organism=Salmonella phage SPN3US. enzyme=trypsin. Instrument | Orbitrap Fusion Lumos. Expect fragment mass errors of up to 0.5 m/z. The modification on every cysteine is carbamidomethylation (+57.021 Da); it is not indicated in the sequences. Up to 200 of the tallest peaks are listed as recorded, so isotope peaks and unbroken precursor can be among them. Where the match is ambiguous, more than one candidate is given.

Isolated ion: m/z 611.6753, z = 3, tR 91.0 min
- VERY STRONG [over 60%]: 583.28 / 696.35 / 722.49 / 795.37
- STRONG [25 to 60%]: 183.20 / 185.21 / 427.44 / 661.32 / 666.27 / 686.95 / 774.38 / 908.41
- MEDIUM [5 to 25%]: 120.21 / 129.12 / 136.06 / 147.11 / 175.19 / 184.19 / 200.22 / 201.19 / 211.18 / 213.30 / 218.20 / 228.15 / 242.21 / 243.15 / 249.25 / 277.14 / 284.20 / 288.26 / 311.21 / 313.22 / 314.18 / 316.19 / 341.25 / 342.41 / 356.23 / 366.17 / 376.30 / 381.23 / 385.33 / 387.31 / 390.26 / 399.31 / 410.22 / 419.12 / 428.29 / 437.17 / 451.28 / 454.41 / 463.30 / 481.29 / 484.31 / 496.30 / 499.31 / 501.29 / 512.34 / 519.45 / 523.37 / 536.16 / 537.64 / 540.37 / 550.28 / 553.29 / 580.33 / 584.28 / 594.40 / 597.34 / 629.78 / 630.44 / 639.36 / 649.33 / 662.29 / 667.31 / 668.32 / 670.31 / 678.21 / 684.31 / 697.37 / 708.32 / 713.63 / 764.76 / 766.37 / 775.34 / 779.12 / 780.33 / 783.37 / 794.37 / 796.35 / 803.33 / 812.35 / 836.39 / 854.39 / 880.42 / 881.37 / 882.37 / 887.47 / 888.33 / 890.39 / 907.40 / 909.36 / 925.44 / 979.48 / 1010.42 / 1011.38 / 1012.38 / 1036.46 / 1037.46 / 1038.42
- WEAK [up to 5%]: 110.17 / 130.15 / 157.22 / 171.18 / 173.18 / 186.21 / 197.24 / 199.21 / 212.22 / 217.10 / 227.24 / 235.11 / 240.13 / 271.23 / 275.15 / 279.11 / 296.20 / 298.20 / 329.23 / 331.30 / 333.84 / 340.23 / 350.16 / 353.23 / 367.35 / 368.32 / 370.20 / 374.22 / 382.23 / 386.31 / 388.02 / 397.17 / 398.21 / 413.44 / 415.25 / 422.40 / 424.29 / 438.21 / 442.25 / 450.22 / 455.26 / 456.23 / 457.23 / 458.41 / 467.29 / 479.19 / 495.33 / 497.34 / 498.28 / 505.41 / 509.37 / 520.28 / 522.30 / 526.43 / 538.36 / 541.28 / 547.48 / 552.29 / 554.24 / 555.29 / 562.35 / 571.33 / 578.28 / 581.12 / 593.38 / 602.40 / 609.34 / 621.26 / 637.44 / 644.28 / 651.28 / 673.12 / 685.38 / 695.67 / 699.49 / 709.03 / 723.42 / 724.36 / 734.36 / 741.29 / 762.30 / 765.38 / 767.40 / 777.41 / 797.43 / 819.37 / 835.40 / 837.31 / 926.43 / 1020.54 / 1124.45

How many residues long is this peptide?
18 residues in total.

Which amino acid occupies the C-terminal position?
Lysine, written K.

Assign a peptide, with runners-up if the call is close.
INQALGSIGALVLSDYAK
Probability: 99%
Next best: -

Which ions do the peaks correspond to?
147.11  y1 +K
218.20  y2 +A
381.23  y3 +Y
496.30  y4 +D
583.28  y5 +S
696.35  y6 +L
795.37  y7 +V
908.41  y8 +L
979.48  y9 +A
1036.46  y10 +G
228.15  b2 +IN
356.23  b3 +Q
540.37  b5 +AL
597.34  b6 +G
684.31  b7 +S
854.39  b9 +IG
925.44  b10 +A
129.12  y1-H2O
211.18  b2-NH3
410.22  b4-NH3
666.27  b7-H2O
200.22  a2 or y2-H2O
399.31  a4 or b8²⁺
427.44  b4 or b9²⁺
136.06  imm Y
382.23  y3 M+1
497.34  y4 M+1
541.28  b5 M+1
584.28  y5 M+1
667.31  b7-H2O M+1
685.38  b7 M+1
697.37  y6 M+1
796.35  y7 M+1
909.36  y8 M+1
926.43  b10 M+1
1037.46  y10 M+1

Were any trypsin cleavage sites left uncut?
The peptide contains none.

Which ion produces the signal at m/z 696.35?
Identity of m/z 696.35: y6 - the last 6 residues (LSDYAK), charge 1+.